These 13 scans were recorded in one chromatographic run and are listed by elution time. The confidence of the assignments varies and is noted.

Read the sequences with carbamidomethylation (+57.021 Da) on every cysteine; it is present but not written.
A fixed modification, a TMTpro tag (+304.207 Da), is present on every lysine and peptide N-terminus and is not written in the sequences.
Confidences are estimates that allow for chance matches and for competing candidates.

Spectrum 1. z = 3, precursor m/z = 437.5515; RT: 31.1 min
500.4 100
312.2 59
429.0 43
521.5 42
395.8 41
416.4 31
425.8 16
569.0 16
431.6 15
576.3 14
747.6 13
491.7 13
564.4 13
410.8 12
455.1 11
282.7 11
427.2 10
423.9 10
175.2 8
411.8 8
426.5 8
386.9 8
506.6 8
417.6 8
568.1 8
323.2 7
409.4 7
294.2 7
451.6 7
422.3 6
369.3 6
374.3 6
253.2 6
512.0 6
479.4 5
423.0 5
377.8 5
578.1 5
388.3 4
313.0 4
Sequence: SEPEHDHR - 99%
Formula: C48[13C]7H84N16[15N]2O19
Organism: Mus musculus
Peak annotations: 175.2 [y(1)], 282.7 [y(4)^2+], 294.2 [y(2)-H2O], 312.2 [y(2)], 374.3 [b(4)^2+], 386.9 [y(6)-H2O^2+], 395.8 [y(6)^2+], 409.4 [y(3)-H2O], 427.2 [y(3)], 500.4 [b(6)^2+], 521.5 [b(2)], 564.4 [y(4)], 569.0 [b(7)^2+], 747.6 [b(4)]

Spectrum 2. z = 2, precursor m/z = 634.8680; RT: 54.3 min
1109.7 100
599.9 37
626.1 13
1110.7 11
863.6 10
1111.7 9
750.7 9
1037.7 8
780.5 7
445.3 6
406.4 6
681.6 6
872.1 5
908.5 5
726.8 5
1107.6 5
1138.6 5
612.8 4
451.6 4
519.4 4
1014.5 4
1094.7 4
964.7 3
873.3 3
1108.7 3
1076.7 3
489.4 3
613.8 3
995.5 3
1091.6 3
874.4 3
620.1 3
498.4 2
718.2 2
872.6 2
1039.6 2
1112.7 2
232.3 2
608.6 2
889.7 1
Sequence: TFQVQSVR - 90%
Formula: C50[13C]7H94N14[15N]2O16
Organism: Mus musculus
Peak annotations: 406.4 [b(1)], 489.4 [y(4)], 626.1 [prec-H2O^2+], 681.6 [b(3)], 780.5 [b(4)], 863.6 [y(7)], 908.5 [b(5)], 995.5 [b(6)], 1076.7 [b(7)-H2O], 1094.7 [b(7)]

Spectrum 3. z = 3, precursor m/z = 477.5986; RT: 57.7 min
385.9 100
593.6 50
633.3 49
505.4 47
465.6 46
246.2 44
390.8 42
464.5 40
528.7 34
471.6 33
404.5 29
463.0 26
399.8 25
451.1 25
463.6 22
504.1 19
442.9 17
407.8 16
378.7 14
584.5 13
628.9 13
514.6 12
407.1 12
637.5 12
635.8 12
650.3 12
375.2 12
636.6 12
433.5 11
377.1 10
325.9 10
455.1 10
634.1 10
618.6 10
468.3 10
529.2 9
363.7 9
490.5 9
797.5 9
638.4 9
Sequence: VTLT(-18.01)PEEEAR - 85%
Formula: C56[13C]7H104N14[15N]2O21
Organism: Mus musculus
Peak annotations: 246.2 [y(2)], 375.2 [y(3)], 390.8 [b(5)-H2O^2+], 399.8 [b(5)^2+], 404.5 [b(1)], 407.1 [y(7)^2+], 464.5 [b(6)^2+], 471.6 [prec-H2O^3+], 504.1 [y(4)], 505.4 [b(2)], 514.6 [y(9)^2+], 528.7 [b(7)^2+], 584.5 [b(8)-H2O^2+], 593.6 [b(8)^2+], 618.6 [b(3)], 628.9 [b(9)^2+], 633.3 [y(5)], 634.1 [y(5) 13C]

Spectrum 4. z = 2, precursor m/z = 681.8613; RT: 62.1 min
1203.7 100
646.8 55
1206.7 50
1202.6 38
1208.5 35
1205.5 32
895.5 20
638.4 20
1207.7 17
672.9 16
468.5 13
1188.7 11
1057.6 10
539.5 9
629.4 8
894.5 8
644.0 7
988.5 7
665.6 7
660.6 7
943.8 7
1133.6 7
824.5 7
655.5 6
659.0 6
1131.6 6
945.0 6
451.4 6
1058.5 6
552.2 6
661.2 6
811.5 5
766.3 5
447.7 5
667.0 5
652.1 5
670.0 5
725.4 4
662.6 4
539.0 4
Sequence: YAVQQYMR - 99%
Formula: C55[13C]7H96N14[15N]2O16S
Organism: Mus musculus
Peak annotations: 451.4 [y(3)-H2O], 468.5 [b(1)], 539.5 [b(2)], 638.4 [b(3)], 672.9 [prec-H2O^2+], 725.4 [y(5)], 824.5 [y(6)], 894.5 [b(5)], 895.5 [y(7)], 1057.6 [b(6)], 1058.5 [b(6) 13C], 1188.7 [b(7)]

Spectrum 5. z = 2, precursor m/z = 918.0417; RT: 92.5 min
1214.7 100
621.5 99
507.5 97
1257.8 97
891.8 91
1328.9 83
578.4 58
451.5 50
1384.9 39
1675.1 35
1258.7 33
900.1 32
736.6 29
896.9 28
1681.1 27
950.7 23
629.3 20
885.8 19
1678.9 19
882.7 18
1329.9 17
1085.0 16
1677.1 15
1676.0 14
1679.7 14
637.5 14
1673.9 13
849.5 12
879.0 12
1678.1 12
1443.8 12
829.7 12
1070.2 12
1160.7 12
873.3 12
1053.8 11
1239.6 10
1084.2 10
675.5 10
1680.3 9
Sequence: SDAPPLTLDGIK - 99%
Formula: C70[13C]14H141N15[15N]4O25
Organism: Mus musculus
Peak annotations: 451.5 [y(1)], 507.5 [b(2)], 578.4 [b(3)], 621.5 [y(3)], 675.5 [b(4)], 736.6 [y(4)], 950.7 [y(6)], 1214.7 [b(9)], 1257.8 [y(9)], 1258.7 [y(9) 13C], 1328.9 [y(10)], 1329.9 [y(10) 13C], 1384.9 [b(11)]

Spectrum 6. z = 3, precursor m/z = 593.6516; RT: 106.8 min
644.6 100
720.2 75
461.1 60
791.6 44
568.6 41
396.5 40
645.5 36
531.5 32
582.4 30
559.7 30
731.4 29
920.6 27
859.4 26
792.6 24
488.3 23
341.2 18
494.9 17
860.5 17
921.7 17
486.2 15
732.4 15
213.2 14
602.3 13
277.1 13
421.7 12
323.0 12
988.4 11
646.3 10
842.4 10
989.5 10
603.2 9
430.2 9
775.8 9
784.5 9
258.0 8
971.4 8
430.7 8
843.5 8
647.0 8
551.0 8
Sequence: IIIFEQENFQGH - 99%
Formula: C76[13C]7H124N18[15N]2O23
Organism: Mus musculus
Peak annotations: 213.2 [y(2)], 323.0 [b(3)^2+], 341.2 [y(3)], 396.5 [b(4)^2+], 430.2 [y(7)^2+], 461.1 [b(5)^2+], 488.3 [y(4)], 494.9 [y(8)^2+], 531.5 [b(2)], 568.6 [y(9)^2+], 602.3 [y(5)], 644.6 [b(3)], 645.5 [b(3) 13C], 720.2 [b(9)^2+], 731.4 [y(6)], 732.4 [y(6) 13C], 791.6 [b(4)], 792.6 [b(4) 13C], 842.4 [y(7)-NH3], 859.4 [y(7)], 860.5 [y(7) 13C], 920.6 [b(5)], 921.7 [b(5) 13C], 971.4 [y(8)-NH3], 988.4 [y(8)]

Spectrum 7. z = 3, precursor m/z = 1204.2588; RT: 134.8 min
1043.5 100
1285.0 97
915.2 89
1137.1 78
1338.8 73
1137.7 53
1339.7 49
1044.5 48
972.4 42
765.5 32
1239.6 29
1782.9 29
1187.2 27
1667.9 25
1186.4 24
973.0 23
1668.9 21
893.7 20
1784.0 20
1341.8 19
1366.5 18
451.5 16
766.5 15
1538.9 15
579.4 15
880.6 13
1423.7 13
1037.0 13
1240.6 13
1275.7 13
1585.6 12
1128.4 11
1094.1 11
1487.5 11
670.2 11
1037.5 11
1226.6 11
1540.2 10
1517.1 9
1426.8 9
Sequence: SFVQNYPVVSIEDPFDQDDW(+31.99)GAWQK - 85%
Formula: C153[13C]14H238N34[15N]4O51
Organism: Mus musculus
Peak annotations: 451.5 [y(1)], 579.4 [y(2)], 765.5 [y(3)], 880.6 [b(5)], 893.7 [y(5)], 915.2 [y(12)^2+], 972.4 [y(13)^2+], 1037.0 [y(14)^2+], 1043.5 [b(6)], 1044.5 [b(6) 13C], 1137.1 [y(16)^2+], 1186.4 [y(17)^2+], 1226.6 [y(7)], 1239.6 [b(8)], 1240.6 [b(8) 13C], 1275.7 [y(19)-H2O^2+], 1285.0 [y(19)^2+], 1338.8 [b(9)], 1339.7 [b(9) 13C], 1341.8 [y(8)], 1366.5 [y(20)^2+], 1487.5 [y(22)^2+], 1517.1 [b(23)^2+], 1538.9 [b(11)], 1667.9 [b(12)], 1668.9 [b(12) 13C], 1782.9 [b(13)], 1784.0 [b(13) 13C]

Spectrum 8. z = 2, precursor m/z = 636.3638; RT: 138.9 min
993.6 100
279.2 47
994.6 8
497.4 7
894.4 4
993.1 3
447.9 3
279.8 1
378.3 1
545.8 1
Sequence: FTDLLVPY - 85%
Formula: C56[13C]7H95N9[15N]2O16
Organism: Mus musculus
Peak annotations: 279.2 [y(2)], 378.3 [y(3)], 894.4 [b(5)], 993.6 [b(6)], 994.6 [b(6) 13C]

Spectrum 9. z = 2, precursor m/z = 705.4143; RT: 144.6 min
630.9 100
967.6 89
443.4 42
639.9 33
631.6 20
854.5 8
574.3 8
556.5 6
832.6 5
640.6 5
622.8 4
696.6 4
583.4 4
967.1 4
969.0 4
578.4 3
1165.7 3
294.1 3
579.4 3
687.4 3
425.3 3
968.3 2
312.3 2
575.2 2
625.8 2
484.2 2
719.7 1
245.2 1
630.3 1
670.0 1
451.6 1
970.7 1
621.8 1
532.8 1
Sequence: FSTDVLPTLL - 85%
Formula: C60[13C]7H109N11[15N]2O19
Organism: Mus musculus
Peak annotations: 245.2 [y(2)], 425.3 [y(4)-H2O], 443.4 [y(4)], 556.5 [y(5)], 696.6 [prec-H2O^2+], 854.5 [b(5)], 967.6 [b(6)], 1165.7 [b(8)]

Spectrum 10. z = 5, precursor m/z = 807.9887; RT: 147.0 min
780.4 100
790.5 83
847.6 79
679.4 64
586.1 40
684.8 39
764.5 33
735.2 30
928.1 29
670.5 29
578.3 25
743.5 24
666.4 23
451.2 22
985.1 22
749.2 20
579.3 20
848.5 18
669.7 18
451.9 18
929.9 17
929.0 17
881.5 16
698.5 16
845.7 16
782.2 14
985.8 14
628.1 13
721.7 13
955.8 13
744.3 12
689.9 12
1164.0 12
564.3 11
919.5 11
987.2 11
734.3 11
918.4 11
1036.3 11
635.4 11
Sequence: GFSDEDNTWEPEENLDCPDLIAEFLQSQK selected as M+1 - 60%
Peak annotations: 451.2 [y(1)], 578.3 [b(3)-H2O], 666.4 [y(3)], 684.8 [y(9)^2+]

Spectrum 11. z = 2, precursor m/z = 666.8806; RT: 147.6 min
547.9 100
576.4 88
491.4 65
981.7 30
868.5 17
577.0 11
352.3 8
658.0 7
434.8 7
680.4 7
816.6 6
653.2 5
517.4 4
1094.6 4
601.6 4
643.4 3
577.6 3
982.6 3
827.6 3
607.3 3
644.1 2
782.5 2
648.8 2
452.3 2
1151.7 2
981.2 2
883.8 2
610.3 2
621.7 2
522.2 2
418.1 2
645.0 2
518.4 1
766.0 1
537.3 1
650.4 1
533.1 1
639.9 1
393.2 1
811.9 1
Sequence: LVYMGLLGY - 99%
Formula: C58[13C]7H102N10[15N]2O15S
Organism: Mus musculus
Peak annotations: 352.3 [y(3)], 517.4 [b(2)], 518.4 [b(2) 13C], 653.2 [y(6)], 658.0 [prec-H2O^2+], 680.4 [b(3)], 816.6 [y(7)], 868.5 [b(5)], 981.7 [b(6)], 982.6 [b(6) 13C], 1094.6 [b(7)], 1151.7 [b(8)]

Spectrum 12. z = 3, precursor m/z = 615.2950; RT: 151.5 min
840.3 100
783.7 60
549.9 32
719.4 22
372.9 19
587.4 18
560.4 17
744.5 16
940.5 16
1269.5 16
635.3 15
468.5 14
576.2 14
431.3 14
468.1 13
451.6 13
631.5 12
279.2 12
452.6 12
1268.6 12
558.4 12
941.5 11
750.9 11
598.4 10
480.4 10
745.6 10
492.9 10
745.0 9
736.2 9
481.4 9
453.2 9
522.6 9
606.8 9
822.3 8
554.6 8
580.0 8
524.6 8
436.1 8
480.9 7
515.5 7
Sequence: YYLCGFCPAELF - 90%
Formula: C81[13C]7H123N15[15N]2O22S2
Organism: Mus musculus
Peak annotations: 279.2 [y(2)], 372.9 [b(3)^2+], 468.5 [b(1)], 554.6 [b(6)^2+], 576.2 [y(5)], 631.5 [b(2)], 736.2 [y(6)], 744.5 [b(3)], 783.7 [b(10)^2+], 840.3 [b(11)^2+], 940.5 [y(8)], 941.5 [y(8) 13C], 1268.6 [b(7)]

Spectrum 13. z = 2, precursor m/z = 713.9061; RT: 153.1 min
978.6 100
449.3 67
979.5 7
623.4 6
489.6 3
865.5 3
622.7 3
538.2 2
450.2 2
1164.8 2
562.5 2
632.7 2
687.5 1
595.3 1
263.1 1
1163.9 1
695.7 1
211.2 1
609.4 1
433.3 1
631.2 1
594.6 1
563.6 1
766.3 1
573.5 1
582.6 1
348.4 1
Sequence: FLNWIPLGY - 75%
Peak annotations: 449.3 [y(4)], 450.2 [y(4) 13C], 865.5 [b(4)], 978.6 [b(5)], 979.5 [b(5) 13C]

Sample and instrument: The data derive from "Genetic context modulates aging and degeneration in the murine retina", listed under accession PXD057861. The sample originates from Mus musculus. Proteomics part of a multi-omics study of retinal aging across nine genetically diverse mouse strains (C57BL/6J, 129S1/SvImJ, NZO/HlLtJ, WSB/EiJ, CAST/EiJ, PWK/PhJ, NOD/ShiLtJ, A/J, BALB/cJ) at 4, 12 and 18+ months in both sexes. Retinal samples were randomized into TMTpro 16-plex multiplexes with a pooled carrier channel, so each run mixes strains and ages. Experimental condition: material: retina; mixed conditions: nine mouse strains at 4, 12 and 18 months, both sexes, plus pooled carrier channel. Protease: trypsin. Fragmentation by CID; spectra measured on Orbitrap Eclipse. Fragments were measured at unit resolution, so match them within 0.5 m/z.